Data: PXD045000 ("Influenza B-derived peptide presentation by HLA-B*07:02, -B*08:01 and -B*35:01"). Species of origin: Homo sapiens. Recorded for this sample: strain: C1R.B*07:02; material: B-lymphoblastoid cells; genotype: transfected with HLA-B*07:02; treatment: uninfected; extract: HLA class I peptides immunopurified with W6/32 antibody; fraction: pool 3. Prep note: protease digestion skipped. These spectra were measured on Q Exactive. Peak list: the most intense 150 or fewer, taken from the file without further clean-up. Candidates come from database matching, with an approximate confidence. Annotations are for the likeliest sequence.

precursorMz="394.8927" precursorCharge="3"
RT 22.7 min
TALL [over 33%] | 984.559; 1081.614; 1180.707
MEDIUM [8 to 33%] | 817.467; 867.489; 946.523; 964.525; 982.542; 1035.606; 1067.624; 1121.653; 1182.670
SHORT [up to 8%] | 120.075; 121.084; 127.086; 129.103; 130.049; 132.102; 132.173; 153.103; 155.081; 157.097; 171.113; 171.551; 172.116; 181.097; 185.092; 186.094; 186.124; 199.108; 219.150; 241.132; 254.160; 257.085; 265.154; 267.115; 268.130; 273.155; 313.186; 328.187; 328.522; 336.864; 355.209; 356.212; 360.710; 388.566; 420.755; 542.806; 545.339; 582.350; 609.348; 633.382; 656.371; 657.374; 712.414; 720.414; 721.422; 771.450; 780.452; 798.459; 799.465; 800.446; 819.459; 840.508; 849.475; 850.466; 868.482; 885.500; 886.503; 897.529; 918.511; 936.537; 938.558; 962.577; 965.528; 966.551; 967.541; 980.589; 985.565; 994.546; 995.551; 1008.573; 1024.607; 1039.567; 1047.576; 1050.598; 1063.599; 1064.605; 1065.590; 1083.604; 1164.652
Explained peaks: y2+ (265.154), y5+ (712.414), y6+ (840.508), y6++ (420.755), y7+ (897.529), y8+ (984.559), y9+ (1081.614), b2+ (199.108), b8+ (918.511), b9+ (1065.590), y8-H2O+ (966.551), y8-NH3+ (967.541), y9-H2O+ (1063.599), b2-H2O+ (181.097), b3-H2O+ (268.130), b6-H2O+ (609.348), b9-H2O+ (1047.576), a2+ (171.113), internal-PS-CO (157.097), internal-PS (185.092), internal-GK (186.124), internal-SGK (273.155), a2+ isotope (172.116), internal-PS isotope (186.094), y8+ isotope (985.565), y9-H2O+ isotope (1064.605)
Top hit: TPSGKRYKFV, probability 99%
Mods: none
Chemical formula: C55H87N15O14
Mass error: +0.5 ppm
Intensity explained: 45%
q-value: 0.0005
Protein's organism: Homo sapiens
Observed mass: 1181.656 Da